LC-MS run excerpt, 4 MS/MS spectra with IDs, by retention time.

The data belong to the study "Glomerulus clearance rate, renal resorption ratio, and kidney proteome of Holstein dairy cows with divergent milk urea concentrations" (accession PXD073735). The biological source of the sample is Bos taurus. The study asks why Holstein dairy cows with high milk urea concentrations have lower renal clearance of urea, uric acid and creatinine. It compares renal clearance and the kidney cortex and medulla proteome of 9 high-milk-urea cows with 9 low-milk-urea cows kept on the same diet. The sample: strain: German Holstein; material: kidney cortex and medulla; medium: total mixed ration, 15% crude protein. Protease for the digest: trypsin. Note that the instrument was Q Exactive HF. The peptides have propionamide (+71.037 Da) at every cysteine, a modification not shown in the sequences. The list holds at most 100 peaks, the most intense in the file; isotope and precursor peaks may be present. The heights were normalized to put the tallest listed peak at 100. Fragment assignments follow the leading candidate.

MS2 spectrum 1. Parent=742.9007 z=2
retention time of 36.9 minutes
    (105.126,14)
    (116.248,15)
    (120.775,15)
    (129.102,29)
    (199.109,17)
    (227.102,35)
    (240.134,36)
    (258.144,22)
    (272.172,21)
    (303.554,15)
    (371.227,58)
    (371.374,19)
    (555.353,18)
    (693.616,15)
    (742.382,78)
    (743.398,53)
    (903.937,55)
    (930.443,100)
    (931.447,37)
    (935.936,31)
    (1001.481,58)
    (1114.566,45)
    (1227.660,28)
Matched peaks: b2-H2O at 240.13; b2 at 258.14; b3 at 371.23; b5 at 555.35; y8 at 930.44; y8 13C at 931.45; y9 at 1001.48; y10 at 1114.57; y11 at 1227.66
Ranked matches:
1. EKLIAPVAEEETR - 90%
Measured neutral mass: 1483.787 Da

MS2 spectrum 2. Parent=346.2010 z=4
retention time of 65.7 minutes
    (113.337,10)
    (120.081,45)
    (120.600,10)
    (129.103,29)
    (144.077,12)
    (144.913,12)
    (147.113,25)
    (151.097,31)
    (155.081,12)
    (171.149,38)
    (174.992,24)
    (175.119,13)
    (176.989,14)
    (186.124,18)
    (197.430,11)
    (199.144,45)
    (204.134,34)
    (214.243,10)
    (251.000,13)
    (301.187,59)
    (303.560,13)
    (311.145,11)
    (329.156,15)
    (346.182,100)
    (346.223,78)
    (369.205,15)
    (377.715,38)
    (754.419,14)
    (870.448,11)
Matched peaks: F immonium at 120.08; y1-H2O at 129.10; y1 at 147.11; y3(2+) at 151.10; internal-PG at 155.08; y2-H2O at 186.12; y2 at 204.13; y3 at 301.19; b6-NH3(2+) at 369.21; b6(2+) at 377.72; b6 at 754.42
Ranked matches:
1. KLHLFDIDVPGK - 90%
Measured neutral mass: 1380.775 Da

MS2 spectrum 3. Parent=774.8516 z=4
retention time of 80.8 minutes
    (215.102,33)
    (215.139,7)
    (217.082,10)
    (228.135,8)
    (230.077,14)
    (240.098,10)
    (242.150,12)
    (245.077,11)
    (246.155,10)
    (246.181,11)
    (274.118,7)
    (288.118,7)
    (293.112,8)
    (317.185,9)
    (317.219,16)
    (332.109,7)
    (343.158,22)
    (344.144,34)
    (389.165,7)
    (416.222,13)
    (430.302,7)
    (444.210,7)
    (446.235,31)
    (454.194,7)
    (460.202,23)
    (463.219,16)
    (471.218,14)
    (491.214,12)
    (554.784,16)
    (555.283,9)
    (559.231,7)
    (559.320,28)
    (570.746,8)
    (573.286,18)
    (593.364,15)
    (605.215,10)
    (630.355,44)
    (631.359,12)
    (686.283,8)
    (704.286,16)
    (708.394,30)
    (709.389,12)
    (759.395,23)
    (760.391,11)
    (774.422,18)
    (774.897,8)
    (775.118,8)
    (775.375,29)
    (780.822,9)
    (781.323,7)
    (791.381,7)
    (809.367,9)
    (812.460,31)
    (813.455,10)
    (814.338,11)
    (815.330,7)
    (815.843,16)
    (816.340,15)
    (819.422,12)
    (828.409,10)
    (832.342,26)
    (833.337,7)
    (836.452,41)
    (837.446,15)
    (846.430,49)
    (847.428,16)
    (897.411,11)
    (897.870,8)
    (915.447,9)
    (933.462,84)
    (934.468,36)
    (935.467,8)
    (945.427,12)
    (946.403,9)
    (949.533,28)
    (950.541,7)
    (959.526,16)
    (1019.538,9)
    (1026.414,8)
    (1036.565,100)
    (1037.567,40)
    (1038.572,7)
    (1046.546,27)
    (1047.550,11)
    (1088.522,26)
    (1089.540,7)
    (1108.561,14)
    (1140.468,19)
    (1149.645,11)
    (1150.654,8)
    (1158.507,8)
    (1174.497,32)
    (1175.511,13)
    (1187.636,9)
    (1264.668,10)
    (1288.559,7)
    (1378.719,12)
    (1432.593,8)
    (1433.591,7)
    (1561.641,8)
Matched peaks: b2 at 215.10; y2 at 246.16; internal-SEA at 288.12; internal-SDE at 332.11; b3 at 344.14; y4 at 446.24; a4 at 463.22; b4 at 491.21; y5 at 559.32; y6 at 630.36; y6 13C at 631.36; y7 at 759.40; b14(2+) at 815.84; b14(2+) 13C at 816.34; y8 at 846.43; y8 13C at 847.43; y9-H2O at 915.45; y9 at 933.46; y9 13C at 934.47; y9 13C2 at 935.47; y10 at 1046.55; y10 13C at 1047.55
Ranked matches:
1. VDEFPLCGHMVSDEYEQLSSEALEAAR - 99%
Measured neutral mass: 3095.377 Da

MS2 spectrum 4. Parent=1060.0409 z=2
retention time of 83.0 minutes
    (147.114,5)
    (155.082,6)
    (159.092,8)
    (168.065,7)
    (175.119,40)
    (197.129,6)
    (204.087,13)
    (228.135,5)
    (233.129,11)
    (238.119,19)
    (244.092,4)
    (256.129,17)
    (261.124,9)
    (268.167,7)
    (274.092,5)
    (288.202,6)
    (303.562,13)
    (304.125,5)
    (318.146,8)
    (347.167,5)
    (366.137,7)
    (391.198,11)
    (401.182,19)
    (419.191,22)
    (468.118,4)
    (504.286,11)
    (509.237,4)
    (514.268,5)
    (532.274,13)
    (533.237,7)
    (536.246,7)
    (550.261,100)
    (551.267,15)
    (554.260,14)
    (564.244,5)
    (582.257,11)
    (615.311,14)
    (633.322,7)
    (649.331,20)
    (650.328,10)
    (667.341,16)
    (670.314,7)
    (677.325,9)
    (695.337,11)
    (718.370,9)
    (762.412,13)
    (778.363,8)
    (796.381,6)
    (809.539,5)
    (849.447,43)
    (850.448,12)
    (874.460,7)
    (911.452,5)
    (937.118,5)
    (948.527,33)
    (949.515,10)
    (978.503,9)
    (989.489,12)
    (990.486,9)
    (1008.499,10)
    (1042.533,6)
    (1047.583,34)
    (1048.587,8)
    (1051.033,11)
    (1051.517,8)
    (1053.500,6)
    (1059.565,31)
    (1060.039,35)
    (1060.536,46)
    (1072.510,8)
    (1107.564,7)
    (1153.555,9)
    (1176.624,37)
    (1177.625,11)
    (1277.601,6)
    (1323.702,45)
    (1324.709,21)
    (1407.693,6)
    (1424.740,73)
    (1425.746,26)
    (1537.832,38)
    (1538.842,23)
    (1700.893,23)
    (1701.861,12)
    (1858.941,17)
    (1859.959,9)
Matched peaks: internal-PG at 155.08; y1 at 175.12; internal-VP at 197.13; a2 at 233.13; internal-PGT-H2O at 238.12; internal-PGT at 256.13; b2 at 261.12; b3 at 318.15; a4 at 391.20; b4-H2O at 401.18; b4 at 419.19; internal-PGTYL at 532.27; y4-NH3 at 533.24; y4 at 550.26; y4 13C at 551.27; a5 at 554.26; b5-H2O at 564.24; b5 at 582.26; internal-PGTYLT at 633.32; y5 at 649.33; a6 at 667.34; b6-H2O at 677.33; b6 at 695.34; y6 at 762.41; b7-H2O at 778.36; b7 at 796.38; y7 at 849.45; y7 13C at 850.45; y8 at 948.53; y17(2+) at 978.50; y9 at 1047.58; y9 13C at 1048.59; p-H2O(2+) at 1051.03; p-NH3(2+) at 1051.52; p(2+) at 1060.04; p(2+) 13C at 1060.54; b9 at 1072.51; b10-H2O at 1153.56; y10 at 1176.62; y10 13C at 1177.63; y11 at 1323.70; y11 13C at 1324.71; y12-NH3 at 1407.69; y12 at 1424.74; y12 13C at 1425.75; y13 at 1537.83; y13 13C at 1538.84; y14 at 1700.89; y16 at 1858.94; y16 13C at 1859.96
Ranked matches:
1. YPGTYLTFEVVSLVPYDR - 99%
Measured neutral mass: 2118.067 Da